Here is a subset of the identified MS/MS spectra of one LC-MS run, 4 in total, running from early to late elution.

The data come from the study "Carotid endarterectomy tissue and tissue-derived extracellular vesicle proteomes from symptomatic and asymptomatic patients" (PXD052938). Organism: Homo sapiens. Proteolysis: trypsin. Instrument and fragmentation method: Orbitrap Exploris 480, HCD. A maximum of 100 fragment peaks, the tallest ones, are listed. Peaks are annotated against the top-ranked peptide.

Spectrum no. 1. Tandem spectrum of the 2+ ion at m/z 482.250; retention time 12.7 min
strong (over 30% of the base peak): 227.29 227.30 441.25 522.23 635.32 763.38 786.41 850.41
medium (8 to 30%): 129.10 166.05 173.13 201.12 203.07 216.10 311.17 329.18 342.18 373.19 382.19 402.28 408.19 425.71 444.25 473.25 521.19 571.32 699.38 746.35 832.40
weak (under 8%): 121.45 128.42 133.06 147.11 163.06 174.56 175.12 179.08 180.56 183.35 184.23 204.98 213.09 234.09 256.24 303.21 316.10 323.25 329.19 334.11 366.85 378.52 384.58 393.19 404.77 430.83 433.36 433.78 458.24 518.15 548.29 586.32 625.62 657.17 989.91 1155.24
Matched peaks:
173.13  a2
175.12  y1
201.12  b2
216.10  internal-SQ
311.17  b3-18
329.18  b3
329.19  y3-64
373.19  y6-18^2
382.19  y6^2
393.19  y3
425.71  y7^2
458.24  y4-64
473.25  prec-18^2
522.23  y4
571.32  y5-64
635.32  y5
699.38  y6-64
746.35  y6-17
763.38  y6
786.41  y7-64
832.40  y7-18
850.41  y7
Shortlist: {"ISQLEM(ox)AR": "99%"}
Backbone bonds with an ion: 6 of 7 | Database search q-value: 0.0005

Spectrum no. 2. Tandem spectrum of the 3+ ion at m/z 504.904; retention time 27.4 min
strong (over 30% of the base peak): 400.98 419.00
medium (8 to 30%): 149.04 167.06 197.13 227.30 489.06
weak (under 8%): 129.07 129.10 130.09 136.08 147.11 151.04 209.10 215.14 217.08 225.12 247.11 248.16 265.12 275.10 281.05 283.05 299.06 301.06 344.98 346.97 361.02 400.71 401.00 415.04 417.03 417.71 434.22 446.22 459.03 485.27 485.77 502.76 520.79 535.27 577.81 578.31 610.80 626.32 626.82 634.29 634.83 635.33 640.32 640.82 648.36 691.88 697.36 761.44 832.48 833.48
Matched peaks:
129.10  y1-18
130.09  y1-17
136.08  Imm-Y
147.11  y1
265.12  a2
275.10  b2-18
417.71  y8^2
446.22  y9^2
502.76  y10^2
610.80  y12^2
697.36  y7
Shortlist: {"EYDTLGHSAFTSGK": "90%"}
Backbone bonds with an ion: 6 of 13 | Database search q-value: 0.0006

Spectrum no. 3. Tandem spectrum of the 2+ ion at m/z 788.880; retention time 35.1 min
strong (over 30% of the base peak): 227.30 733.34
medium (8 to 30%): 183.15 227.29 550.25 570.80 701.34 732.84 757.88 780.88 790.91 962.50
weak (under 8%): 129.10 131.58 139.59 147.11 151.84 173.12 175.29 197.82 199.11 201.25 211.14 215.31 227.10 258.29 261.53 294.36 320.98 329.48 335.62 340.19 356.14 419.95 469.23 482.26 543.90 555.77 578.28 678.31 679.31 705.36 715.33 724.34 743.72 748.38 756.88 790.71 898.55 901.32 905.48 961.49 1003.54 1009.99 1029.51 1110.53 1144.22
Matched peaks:
129.10  y1-18
147.11  y1
183.15  a2
211.14  b2
340.19  b3
469.23  b4
550.25  y6
678.31  y7
756.88  prec-64^2
961.49  y10
962.50  y10 iso1
Shortlist: {"LPEEM(ox)GLLQGSSGDK": "90%"}
Backbone bonds with an ion: 7 of 14 | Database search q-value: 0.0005

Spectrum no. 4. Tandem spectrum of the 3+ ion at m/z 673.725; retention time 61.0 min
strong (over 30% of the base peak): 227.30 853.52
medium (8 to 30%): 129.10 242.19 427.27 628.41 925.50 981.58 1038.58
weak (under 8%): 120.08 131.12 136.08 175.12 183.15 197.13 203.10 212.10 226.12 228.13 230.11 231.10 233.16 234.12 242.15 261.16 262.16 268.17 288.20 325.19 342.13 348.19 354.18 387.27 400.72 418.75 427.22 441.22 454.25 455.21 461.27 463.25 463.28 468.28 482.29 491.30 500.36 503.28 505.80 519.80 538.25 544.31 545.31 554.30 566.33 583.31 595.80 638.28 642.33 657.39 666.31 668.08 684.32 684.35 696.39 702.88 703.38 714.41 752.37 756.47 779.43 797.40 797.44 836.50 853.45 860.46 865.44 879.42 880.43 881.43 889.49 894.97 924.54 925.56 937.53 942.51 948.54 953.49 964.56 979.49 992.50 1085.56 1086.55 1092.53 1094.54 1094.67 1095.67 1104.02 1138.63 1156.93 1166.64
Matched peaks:
175.12  y1
212.10  internal-TQ-18
226.12  internal-QP
230.11  internal-TQ
242.15  internal-QI
242.19  b2
288.20  y2
342.13  internal-PED
354.18  internal-QPQ
387.27  y3
418.75  y7-17^2
427.27  y7^2
454.25  b8-18^2
455.21  internal-PEDI
463.25  b8^2
468.28  b4
491.30  y8^2
500.36  y4
519.80  b9^2
566.33  internal-PQQLV
583.31  b5
628.41  y5
684.32  internal-PEDITQ
696.39  b6
756.47  y6
779.43  b7-18
797.44  b7
836.50  y7-17
853.52  y7
889.49  y15^2
925.50  b8
964.56  y8-17
981.58  y8
1038.58  b9
1094.67  y9
1095.67  y9 iso1
1166.64  b10
Shortlist: {"LKPEDITQIQPQQLVLR": "99%"}
Backbone bonds with an ion: 14 of 16 | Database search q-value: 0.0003
Further peaks fit a co-eluting peptide: APEEPNIQVNPLGIPVNSK, 3+, precursor 672.70. Ions: y3 348.19, y5 544.31, b6 638.28, y6 657.39, y7 714.41, b8 879.42, y9 924.54, b10 1092.53